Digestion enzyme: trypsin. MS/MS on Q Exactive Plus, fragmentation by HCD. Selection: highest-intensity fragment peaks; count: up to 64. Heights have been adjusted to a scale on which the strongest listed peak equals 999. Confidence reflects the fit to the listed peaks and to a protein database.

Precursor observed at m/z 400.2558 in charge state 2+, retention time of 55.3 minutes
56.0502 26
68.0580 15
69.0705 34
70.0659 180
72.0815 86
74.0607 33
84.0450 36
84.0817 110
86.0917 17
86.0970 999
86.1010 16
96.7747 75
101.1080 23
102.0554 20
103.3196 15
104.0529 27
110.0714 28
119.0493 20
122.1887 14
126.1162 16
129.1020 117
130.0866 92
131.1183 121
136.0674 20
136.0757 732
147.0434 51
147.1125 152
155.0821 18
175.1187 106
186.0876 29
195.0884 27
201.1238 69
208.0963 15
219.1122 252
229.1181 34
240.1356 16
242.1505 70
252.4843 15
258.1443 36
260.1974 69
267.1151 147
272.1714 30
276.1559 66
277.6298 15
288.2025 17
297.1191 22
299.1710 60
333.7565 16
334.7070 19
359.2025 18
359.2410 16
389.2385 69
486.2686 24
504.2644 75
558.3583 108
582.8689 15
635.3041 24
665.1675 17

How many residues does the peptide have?
7 residues.

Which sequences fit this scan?
LQGQILK
Assignment confidence: probable, 85%
Other contenders: nothing close

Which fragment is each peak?
86.0970	L/I immonium
147.1125	y1
129.1020	y1-H2O
84.0817	K-NH3 immonium
558.3583	y5
130.0866	y1-NH3
242.1505	b2
260.1974	y2
299.1710	b3
84.0450	Q-NH3 immonium
101.1080	K immonium

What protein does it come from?
5-oxoprolinase subunit C (pxpC, P75745, Escherichia coli), residues 211 to 217.

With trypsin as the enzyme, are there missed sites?
None present.